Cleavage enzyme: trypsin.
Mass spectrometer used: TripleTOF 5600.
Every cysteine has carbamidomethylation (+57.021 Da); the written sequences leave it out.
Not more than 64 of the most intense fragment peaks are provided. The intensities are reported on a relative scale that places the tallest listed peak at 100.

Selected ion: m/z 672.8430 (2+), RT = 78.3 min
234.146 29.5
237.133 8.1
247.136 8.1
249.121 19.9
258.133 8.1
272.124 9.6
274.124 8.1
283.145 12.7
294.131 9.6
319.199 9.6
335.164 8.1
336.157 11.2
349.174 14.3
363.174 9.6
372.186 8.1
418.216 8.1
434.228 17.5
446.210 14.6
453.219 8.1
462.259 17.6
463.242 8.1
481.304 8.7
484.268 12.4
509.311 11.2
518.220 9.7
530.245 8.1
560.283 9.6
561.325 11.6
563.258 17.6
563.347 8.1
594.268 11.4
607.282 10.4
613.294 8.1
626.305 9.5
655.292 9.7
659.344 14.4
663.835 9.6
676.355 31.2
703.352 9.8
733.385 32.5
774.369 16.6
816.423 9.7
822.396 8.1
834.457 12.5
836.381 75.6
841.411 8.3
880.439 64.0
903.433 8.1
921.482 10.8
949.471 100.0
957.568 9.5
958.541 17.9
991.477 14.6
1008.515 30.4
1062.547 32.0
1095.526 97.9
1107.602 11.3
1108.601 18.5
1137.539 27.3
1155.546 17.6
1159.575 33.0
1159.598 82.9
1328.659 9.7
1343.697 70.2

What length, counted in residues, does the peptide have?
The peptide is 13 residues long.

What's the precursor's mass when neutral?
1343.671 Da, the result of (m/z minus 1.00728) times 2.

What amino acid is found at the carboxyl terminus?
Lysine [K].

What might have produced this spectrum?
GGAPILCIEDATK (99%)

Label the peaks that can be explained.
283.145 b4
319.199 y3
434.228 y4
509.311 b6
563.258 y5
663.835 parent-H2O(2+)
676.355 y6
836.381 y7
949.471 y8
1062.547 y9
1159.598 y10
Probably co-isolated: TFSQFGDVIDSK (2+, m/z 672.33): y2 234.146, b3 336.157, y3 349.174, y4 462.259, y5 561.325